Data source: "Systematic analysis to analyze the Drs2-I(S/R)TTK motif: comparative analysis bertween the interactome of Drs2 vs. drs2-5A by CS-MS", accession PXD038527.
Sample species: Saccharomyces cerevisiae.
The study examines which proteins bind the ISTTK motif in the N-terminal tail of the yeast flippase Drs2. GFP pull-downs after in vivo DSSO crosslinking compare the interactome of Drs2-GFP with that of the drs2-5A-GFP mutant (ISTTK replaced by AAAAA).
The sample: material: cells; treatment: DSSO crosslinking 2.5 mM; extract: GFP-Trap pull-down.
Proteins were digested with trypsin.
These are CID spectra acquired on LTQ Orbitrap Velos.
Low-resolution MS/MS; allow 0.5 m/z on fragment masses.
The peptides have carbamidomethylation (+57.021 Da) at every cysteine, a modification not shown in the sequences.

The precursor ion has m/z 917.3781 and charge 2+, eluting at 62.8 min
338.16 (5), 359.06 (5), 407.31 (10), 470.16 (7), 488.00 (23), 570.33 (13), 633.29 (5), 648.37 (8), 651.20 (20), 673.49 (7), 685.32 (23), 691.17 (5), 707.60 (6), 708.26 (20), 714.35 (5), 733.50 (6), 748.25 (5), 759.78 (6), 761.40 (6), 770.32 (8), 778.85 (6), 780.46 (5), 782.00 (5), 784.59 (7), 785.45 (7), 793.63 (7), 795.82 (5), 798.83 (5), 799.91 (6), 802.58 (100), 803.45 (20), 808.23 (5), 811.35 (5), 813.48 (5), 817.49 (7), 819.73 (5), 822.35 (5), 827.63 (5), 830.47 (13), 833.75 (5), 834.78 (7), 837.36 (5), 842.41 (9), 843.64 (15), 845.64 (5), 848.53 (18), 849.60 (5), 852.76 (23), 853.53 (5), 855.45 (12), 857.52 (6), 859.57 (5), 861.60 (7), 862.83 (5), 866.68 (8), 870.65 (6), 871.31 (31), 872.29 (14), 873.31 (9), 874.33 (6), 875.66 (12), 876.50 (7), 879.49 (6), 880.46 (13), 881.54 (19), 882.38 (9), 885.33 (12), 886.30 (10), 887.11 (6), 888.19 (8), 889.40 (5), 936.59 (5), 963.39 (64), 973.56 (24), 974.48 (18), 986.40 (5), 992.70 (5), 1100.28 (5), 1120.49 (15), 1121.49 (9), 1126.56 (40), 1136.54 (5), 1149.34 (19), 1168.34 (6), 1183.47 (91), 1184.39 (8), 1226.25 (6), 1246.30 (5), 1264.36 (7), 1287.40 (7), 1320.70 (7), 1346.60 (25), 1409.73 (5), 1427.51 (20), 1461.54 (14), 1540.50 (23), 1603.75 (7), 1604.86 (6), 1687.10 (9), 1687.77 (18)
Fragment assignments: 407.31 -> y3, 470.16 -> b4-H2O, 488.00 -> b4, 570.33 -> y4, 633.29 -> b5-H2O, 651.20 -> b5, 685.32 -> y5, 691.17 -> b6-NH3, 708.26 -> b6, 795.82 -> y12^2, 830.47 -> y6-H2O, 848.53 -> y6, 849.60 -> y6+i, 852.76 -> y13^2, 871.31 -> b7, 872.29 -> b7+i, 963.39 -> y7, 986.40 -> b8, 1126.56 -> y8, 1149.34 -> b9, 1183.47 -> y9, 1184.39 -> y9+i, 1264.36 -> b10, 1346.60 -> y10, 1427.51 -> b11, 1461.54 -> y11, 1540.50 -> b12, 1687.77 -> b13
Best hit: (ac)-SNEDYGYDYDYLFK
Assignment confidence: 99%
Modifications: acetylation on the N-terminus
Chemical formula: C85H108N16O30
Theoretical neutral mass: 1832.7417 Da
Precursor mass error: -0.0 ppm
Bonds covered: 13 of 13
From protein: GTP-binding protein YPT32/YPT11 (YPT32, P51996)
Position in protein: 2-15
Taxon: Saccharomyces cerevisiae
Observed mass: 1832.742 Da